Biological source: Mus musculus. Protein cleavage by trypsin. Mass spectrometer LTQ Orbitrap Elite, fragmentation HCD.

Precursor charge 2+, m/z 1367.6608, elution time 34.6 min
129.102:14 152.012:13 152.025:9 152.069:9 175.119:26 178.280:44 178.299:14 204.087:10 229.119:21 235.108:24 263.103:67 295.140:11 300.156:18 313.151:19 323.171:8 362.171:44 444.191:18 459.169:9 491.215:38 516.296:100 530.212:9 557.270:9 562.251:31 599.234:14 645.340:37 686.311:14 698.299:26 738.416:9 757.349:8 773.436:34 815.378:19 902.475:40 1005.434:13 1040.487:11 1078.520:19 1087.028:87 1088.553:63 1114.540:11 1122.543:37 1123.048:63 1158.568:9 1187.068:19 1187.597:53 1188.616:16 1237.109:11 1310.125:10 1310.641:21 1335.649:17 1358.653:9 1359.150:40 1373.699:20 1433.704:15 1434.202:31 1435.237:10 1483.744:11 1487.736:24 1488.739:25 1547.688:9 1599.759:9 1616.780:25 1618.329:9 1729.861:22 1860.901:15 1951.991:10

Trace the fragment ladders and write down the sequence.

Neutral mass 2733.307 Da (precursor m/z 1367.6608, 2+).

y series, C-terminal end first, starting from the mass of water plus a proton (19.018):
y1 175.119: +156.101 = R
y? 516.296: +341.177 = a stretch that the mass alone does not identify
y? 645.340: +129.044 = E
y? 773.436: +128.096 = K
y? 902.475: +129.039 = E
y? 1088.553: +186.078 = W
y? 1373.699: +285.146 = perhaps E + R, or V + W (order unknown)
y? 1487.736: +114.037 = N
y? 1616.780: +129.044 = E
y? 1729.861: +113.081 = L/I
y? 1860.901: +131.040 = M
The whole peptide (MH+) lies 873.41 above the last y ion, matching a stretch that the mass alone does not identify

b ions in order from the N-terminus, measured from a proton (1.007):
b2 263.103: +262.096 = perhaps D + F, or M + M (order unknown)
b3 362.171: +99.068 = V
b4 491.215: +129.044 = E
b5 562.251: +71.036 = A
b? 1005.434: +443.183 = a stretch that the mass alone does not identify
b? 1547.688: +542.254 = a stretch that the mass alone does not identify

Given the precursor mass, the b ion at 562.251 and the y ion at 1860.901 break bonds that are 312.17 apart: a stretch that the mass alone does not identify
Given the precursor mass, the b ion at 1547.688 and the y ion at 1373.699 break bonds that are 186.07 apart: W
Given the precursor mass, the b ion at 1547.688 and the y ion at 1088.553 break bonds that are 99.08 apart: V

That gives {262.096}VEA{312.17}MLENWVWEKE{341.177}R; these steps do not settle the rest. Leu and Ile weigh the same, so both are written L.

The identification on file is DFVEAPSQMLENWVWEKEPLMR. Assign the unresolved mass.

DF accounts for the 262.096 gap (calc. 262.095).
PSQ accounts for the 312.17 gap (calc. 312.143).
PLM accounts for the 341.177 gap (calc. 341.177).
The whole peptide comes to 2733.293 Da, against 2733.307 measured.

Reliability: 90%
Labelled peaks:
y1: 175.12
y4: 516.30
y5: 645.34
y6: 773.44
y7: 902.48
y8: 1088.55
y10: 1373.70
y11: 1487.74
y12: 1616.78
y13: 1729.86
y14: 1860.90
y17 2+: 1087.03
y18 2+: 1122.54
y19 2+: 1187.07
y21 2+: 1310.13
b2: 263.10
b3: 362.17
b4: 491.22
b5: 562.25
b9: 1005.43
b13: 1547.69
y12-NH3: 1599.76
y17-NH3 2+: 1078.52
a2: 235.11
parent-H2O 2+: 1358.65
parent-NH3 2+: 1359.15
int. VE: 229.12
int. PSQ-H2O: 295.14
int. VEA: 300.16
int. PSQ: 313.15
int. PSQM: 444.19
int. PSQML: 557.27
y18 2+ 13C: 1123.05
y11 13C: 1488.74